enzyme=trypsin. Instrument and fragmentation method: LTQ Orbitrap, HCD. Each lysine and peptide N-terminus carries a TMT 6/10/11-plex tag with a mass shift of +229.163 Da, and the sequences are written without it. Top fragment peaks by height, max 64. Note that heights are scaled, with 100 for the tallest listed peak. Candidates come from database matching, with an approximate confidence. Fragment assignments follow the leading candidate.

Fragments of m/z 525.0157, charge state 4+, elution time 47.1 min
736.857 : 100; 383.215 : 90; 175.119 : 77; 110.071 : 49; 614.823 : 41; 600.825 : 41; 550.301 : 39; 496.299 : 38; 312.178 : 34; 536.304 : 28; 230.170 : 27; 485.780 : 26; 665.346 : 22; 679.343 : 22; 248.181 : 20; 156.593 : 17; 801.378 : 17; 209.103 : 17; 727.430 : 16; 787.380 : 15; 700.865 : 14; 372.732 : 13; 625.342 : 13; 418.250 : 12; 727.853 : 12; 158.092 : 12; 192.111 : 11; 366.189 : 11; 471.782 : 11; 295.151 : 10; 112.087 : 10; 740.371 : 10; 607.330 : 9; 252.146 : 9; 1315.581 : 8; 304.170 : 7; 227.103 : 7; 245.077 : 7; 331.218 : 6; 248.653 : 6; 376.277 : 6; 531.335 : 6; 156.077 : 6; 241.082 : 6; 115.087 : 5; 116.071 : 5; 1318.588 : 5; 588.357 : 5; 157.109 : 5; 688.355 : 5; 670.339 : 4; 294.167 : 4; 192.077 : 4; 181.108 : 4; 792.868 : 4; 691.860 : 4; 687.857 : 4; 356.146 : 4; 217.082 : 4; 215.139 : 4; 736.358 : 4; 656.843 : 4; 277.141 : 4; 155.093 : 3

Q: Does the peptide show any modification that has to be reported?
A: No modifications to list.

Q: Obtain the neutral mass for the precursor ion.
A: Using (m/z − 1.00728) × 4, the mass is 2096.034 Da.

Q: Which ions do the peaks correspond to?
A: 175.12 [y1 +R]; 312.18 [y2 +H]; 156.59 [y2(2+)]; 383.22 [y3 +A]; 192.11 [y3(2+)]; 496.30 [y4 +L]; 248.65 [y4(2+)]; 625.34 [y5 +E]; 740.37 [y6 +D]; 331.22 [b1 +T]; 418.25 [b2 +S]; 531.34 [b3 +L]; 588.36 [b4 +G]; 372.73 [b5(2+) +R]; 485.78 [b7(2+) +PE]; 550.30 [b8(2+) +E]; 614.82 [b9(2+) +E]; 679.34 [b10(2+) +E]; 736.86 [b11(2+) +D]; 801.38 [b12(2+) +E]; 157.11 [y1-H2O]; 158.09 [y1-NH3]; 294.17 [y2-H2O]; 295.15 [y2-NH3]; 366.19 [y3-NH3]; 607.33 [y5-H2O]; 304.17 [y5-H2O(2+)]; 727.43 [b5-NH3]; 670.34 [b10-H2O(2+)]; 727.85 [b11-H2O(2+)]; 792.87 [b12-NH3(2+)]; 181.11 [AH-CO internal]; 209.10 [AH internal]; 217.08 [ED-CO internal]; 227.10 [PE internal]; 245.08 [ED internal]; 356.15 [PEE internal]; 110.07 [immonium H]; 112.09 [immonium R-NH3]; 230.17 [whole tag]

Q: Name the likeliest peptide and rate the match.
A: TSLGRPEEEEDELAHR
Estimated probability: 99%

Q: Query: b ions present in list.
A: b1, b2, b3, b4, b5, b7, b8, b9, b10, b11 and b12.

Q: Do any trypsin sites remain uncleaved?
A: No missed sites.

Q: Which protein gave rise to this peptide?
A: Oxygen-dependent coproporphyrinogen-III oxidase, mitochondrial (CPOX, P36551), residues 111 to 126.